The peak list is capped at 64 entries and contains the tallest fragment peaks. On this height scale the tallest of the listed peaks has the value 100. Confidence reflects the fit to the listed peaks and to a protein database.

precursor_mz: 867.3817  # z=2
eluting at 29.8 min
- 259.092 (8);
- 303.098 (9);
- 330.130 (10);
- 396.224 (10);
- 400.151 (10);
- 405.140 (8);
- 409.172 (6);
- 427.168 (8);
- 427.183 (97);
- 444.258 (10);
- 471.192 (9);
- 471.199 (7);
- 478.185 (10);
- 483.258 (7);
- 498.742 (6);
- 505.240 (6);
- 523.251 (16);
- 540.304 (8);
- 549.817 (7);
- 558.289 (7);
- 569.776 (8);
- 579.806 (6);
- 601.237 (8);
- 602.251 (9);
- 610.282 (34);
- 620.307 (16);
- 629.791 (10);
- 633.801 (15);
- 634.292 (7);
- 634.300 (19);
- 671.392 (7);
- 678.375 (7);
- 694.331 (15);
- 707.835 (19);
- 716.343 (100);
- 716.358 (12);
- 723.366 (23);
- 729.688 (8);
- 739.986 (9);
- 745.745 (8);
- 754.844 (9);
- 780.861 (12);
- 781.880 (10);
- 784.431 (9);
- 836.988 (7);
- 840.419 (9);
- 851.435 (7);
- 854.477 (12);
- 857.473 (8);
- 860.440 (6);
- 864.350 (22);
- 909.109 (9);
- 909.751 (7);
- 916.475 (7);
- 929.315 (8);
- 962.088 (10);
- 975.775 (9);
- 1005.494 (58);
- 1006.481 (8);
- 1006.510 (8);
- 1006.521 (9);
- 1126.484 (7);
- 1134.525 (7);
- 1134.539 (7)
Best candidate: (ac)-MEPAEEPGQISKDNF, 0.90
Chemical formula: C74H112N18O28S
Precursor mass error: -7.2 ppm
Bond coverage: 10 of 14
Protein match: Protein phosphatase 1 regulatory subunit 3A (Ppp1r3a, Q99MR9)
Residues: 1-15
Measured neutral mass: 1732.749 Da
Annotated peaks:
y13^2+: 716.343
internal-EPAE: 427.183
y9: 1005.494
y5: 610.282
y6: 723.366
y13-NH3^2+: 707.835
y4: 523.251
y14^2+: 780.861
b3: 400.151
internal-AEE: 330.130
internal-PGQI: 396.224
b2: 303.098
b4: 471.192
internal-PGQIS: 483.258
y7: 851.435
y10: 1134.539
y4-H2O: 505.240

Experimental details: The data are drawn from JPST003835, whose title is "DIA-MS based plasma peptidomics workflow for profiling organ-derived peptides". The sample was obtained from Mus musculus. The sample: material: muscle; extract: endogenous peptide extract. Note that the peptides were measured with no protease digestion. Analysis was carried out on timsTOF HT.